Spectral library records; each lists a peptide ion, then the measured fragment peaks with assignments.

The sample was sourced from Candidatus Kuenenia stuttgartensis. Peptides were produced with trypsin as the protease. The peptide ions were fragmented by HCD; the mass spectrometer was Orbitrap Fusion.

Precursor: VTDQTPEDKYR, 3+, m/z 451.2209
123.099 7
123.149 9
123.157 8
123.160 9
128.108 13
129.066 10
129.103 14
130.653 8
130.673 8
130.725 8
130.729 9
130.737 8
130.786 7
133.062 9
138.946 8
139.026 9
139.038 8
139.042 8
139.089 7
143.119 36
148.055 8
148.090 8
148.138 8
148.156 9
148.208 8
158.090 9
158.124 8
158.128 8
158.177 8
158.182 8
158.197 8
158.210 7
169.218 9
169.277 9
169.283 8
169.300 8
173.129 20 a_2
173.470 10
175.120 14 y_1
178.054 18
181.504 7
181.523 9
181.589 9
181.608 9
181.624 8
195.199 8
195.214 8
195.287 9
195.308 8
195.326 8
201.125 10 b_2
210.514 7
210.595 8
210.619 8
210.628 9
227.068 8
227.694 8
227.708 8
227.812 8
244.094 24
247.035 8
247.074 8
247.137 9
247.179 9
247.191 8
247.217 7
247.320 8
268.985 8
269.019 7
269.091 7
269.163 7
269.299 7
294.034 8
294.171 8
294.340 9
322.789 7
322.851 8
323.048 8
323.967 9
345.142 14 internal TDQ
355.789 8
355.939 7
355.957 8
394.231 8
394.305 8
394.388 7
394.410 7
404.205 30 y_6²⁺
439.346 8
439.444 9
466.279 19 y_3
492.659 8
529.312 24
556.019 7
581.307 13 y_4
632.496 8
710.350 11 y_5
807.404 100 y_6
842.061 7
908.452 23 y_7
How sure: 0.99

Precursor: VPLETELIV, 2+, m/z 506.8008
120.081 7
122.636 3
130.130 3
130.144 3
134.994 3
138.404 3
138.407 3
147.479 3
157.473 3
157.478 3
157.517 3
166.087 5
168.524 4
168.567 3
168.589 3
169.134 3 a_2
173.472 7
176.021 3
178.054 12
180.774 4
180.823 3
183.150 8
194.411 4
194.471 3
197.130 8 b_2
199.182 5
201.124 37
209.658 4
209.718 3
210.026 20
211.145 10
226.763 4
226.830 3
227.176 3
229.119 53
231.099 3
231.171 20 y_2
233.166 8
234.169 8
238.034 3
243.135 5
245.187 8
246.050 3
246.125 3
261.161 9
262.164 10
267.906 3
267.992 3
279.172 36
292.610 3
292.810 3
292.908 3
310.214 4 b_3
312.193 3
321.467 3
326.173 4 internal LET-H2O
340.188 48 internal PLE
342.131 4 internal ETE-H2O
342.204 9
344.183 12 internal LET
354.008 3
360.142 4 internal ETE
392.679 3
411.262 4 a_4
423.226 15
437.203 3
437.571 3
439.257 19 b_4
441.236 18 internal PLET
443.252 5
455.216 5
457.268 3 internal TELI
473.226 8 internal LETE
485.967 7
490.565 3
522.295 7 b_5-H2O
534.258 6
540.306 12 b_5
542.284 4
552.269 17
570.280 44 internal PLETE
572.295 4
608.370 3
623.342 3
633.328 3
641.354 11 a_6
651.338 27 b_6-H2O
655.369 14
665.354 16
669.349 100 b_6
683.364 77 internal PLETEL
737.410 8
754.438 41 a_7
764.422 16 b_7-H2O
768.454 3
778.439 3
782.433 70 b_7
796.449 9
867.523 3 a_8
895.517 4 b_8
How sure: 0.99

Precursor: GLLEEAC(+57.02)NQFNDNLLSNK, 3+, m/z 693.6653
120.082 86 F immonium
120.899 11
120.952 11
128.338 11
129.103 44 y_1-H2O
133.044 14 C(cam) immonium
136.076 28
141.067 19
143.119 83 a_2
147.114 19 y_1
159.093 11
166.175 10
169.062 21
171.114 40 b_2
173.129 12
173.470 25
175.120 13
178.054 29
186.088 48
199.182 32
201.125 19
202.083 16
206.765 12
210.026 22
215.140 21
216.136 23
217.083 20
223.639 11
226.083 15
227.177 17
230.078 11
231.099 11
231.114 11
239.177 13
243.110 30
243.135 35
249.125 12
261.157 29 y_2
264.286 10
275.082 15
277.120 13
284.198 33 b_3
300.157 13
304.168 12
310.105 11
317.184 15
331.127 14
348.190 99 y_3
355.126 11
362.184 17
371.242 73
372.178 14 internal LEE
386.115 11
390.179 25 internal NQF
403.141 13 internal C(+57.02)NQ
413.241 17 b_4
424.148 19
457.206 11 internal NDNL
458.263 18
461.274 64 y_4
464.253 30
469.170 25
474.179 11 internal AC(+57.02)NQ
484.327 15
547.286 39
568.239 47
574.359 18 y_5
576.260 11
593.297 11
613.322 11 b_6
631.396 17
645.412 29
669.286 11
688.403 27 y_6
718.428 36
740.365 25
803.430 42 y_7
819.477 93
855.549 11
869.412 13
870.412 14
895.505 17
900.447 18 y_8-NH3
917.474 100 y_8
918.547 12
927.010 16
938.428 10
939.435 13
956.441 59
957.444 67
1015.457 14 b_9
1032.589 22
1047.516 15 y_9-NH3
1064.542 74 y_9
1069.526 34
1070.528 44
1175.575 15 y_10-NH3
1192.603 11 y_10
1205.637 19
1357.678 19
How sure: 0.99

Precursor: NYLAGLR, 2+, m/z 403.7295
120.082 2
129.103 3
136.077 53 Y immonium
143.119 4 internal GL-CO
146.061 14
147.114 1
148.004 1
156.114 1
157.134 3 internal LA-CO
158.093 9 y_1-NH3
159.093 2
169.134 4
171.114 3 internal GL
173.470 2
175.120 26 y_1
178.054 8
178.954 4
185.130 3 internal LA
188.072 5
191.083 7
197.130 1
204.135 2
205.098 4
213.088 2
216.067 3
217.138 2
223.109 3
226.120 7
232.109 3
233.093 24
242.151 9 internal LAG
249.161 6 internal YL-CO
250.120 78 a_2
251.104 5
259.145 1
261.088 6 b_2-NH3
269.126 1
271.178 6 y_2-NH3
277.156 1 internal YL
278.115 10 b_2
287.141 8
288.205 3 y_2
298.681 1
301.189 9
310.189 2
327.241 4
328.200 11 y_3-NH3
329.151 6
330.183 1
332.162 2
333.684 2
345.226 25 y_3
346.178 2
351.702 6
355.236 1 internal LAGL
357.147 2
358.178 3
373.189 3 b_3-H2O
374.173 2 b_3-NH3
382.211 1
386.705 6
391.200 7 b_3
398.253 1 y_4-H2O
399.237 10 y_4-NH3
415.200 1
416.264 95 y_4
448.258 2
494.311 2
495.296 1
511.338 2
512.322 7 y_5-NH3
529.348 100 y_5
539.333 3
563.286 1
666.361 1
692.412 8 y_6
694.325 2
702.397 20
How sure: 0.99

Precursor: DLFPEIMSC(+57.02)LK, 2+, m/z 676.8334
120.081 48 F immonium
123.971 18
123.974 13
123.988 15
123.991 15
124.004 12
124.007 13
124.030 15
124.040 15
131.595 13
131.599 14
131.617 18
131.621 13
131.659 19
139.948 13
139.953 15
139.973 21
140.014 13
140.019 16
140.031 12
149.124 14
149.136 13
149.146 14
149.151 16
149.167 15
149.196 15
159.177 14
159.232 14
159.256 19
159.274 13
159.306 14
159.312 17
160.044 16
170.343 14
170.374 13
170.413 12
170.431 16
170.450 16
170.486 16
170.493 13
173.470 55
173.475 15
176.021 14
178.054 100
179.038 15
182.721 14
182.786 15
182.810 13
182.839 16
182.879 14
182.885 16
196.578 13
196.604 15
196.637 15
196.643 14
196.681 19
201.124 48 a_2
210.026 58
211.010 21
212.022 17
212.049 13
212.057 17
212.106 17
227.104 19
228.135 29
229.120 43 b_2
229.314 16
229.356 16
229.364 15
229.411 17
248.813 14
248.824 16
248.871 15
248.880 15
248.934 18
257.162 15
270.821 14
270.922 17
271.047 12
271.060 13
296.188 16
296.255 12
325.060 14
325.075 12
325.138 15
341.220 26
358.404 13
358.477 15
408.005 19
447.226 16
489.245 52 y_8²⁺
507.262 13 y_4
559.971 15
637.099 13
638.302 24 y_5
731.329 14
751.387 26 y_6
848.194 13
880.432 22 y_7
977.484 95 y_8
How sure: 0.99